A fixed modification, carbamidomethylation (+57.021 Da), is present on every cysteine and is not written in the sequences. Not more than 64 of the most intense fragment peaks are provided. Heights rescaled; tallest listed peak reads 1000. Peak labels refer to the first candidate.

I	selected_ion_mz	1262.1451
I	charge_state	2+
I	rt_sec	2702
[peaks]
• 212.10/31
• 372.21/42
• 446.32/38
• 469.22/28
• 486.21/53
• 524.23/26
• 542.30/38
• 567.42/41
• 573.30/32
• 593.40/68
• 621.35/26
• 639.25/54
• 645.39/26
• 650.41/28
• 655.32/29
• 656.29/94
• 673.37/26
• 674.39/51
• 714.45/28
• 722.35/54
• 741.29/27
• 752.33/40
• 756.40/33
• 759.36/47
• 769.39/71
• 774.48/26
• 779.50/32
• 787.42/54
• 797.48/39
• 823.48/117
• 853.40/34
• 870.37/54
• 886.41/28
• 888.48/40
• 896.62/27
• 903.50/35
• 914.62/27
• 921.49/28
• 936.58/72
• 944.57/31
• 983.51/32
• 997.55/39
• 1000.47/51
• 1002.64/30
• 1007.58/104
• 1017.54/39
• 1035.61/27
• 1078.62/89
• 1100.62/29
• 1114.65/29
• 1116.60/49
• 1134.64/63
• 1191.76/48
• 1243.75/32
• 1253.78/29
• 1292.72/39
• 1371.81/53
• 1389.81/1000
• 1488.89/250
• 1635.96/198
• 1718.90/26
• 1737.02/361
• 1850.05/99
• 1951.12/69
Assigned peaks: -
Possible peptides: not identified
Neutral mass: 2522.276 Da

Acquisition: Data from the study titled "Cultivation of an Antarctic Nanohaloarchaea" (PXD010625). The sample: run type: fraction series; organism: Candidatus Nanohaloarchaeum antarcticus with Halorubrum lacusprofundi (enrichment co-culture); material: cells (whole cell protein extract); extract: SDS-PAGE gel slice, in-gel trypsin digest; fraction: gel slice 52-95 kDa. enzyme=trypsin. For these measurements the instrument was Orbitrap Fusion Lumos. Fragments were measured at unit resolution, so match them within 0.5 m/z.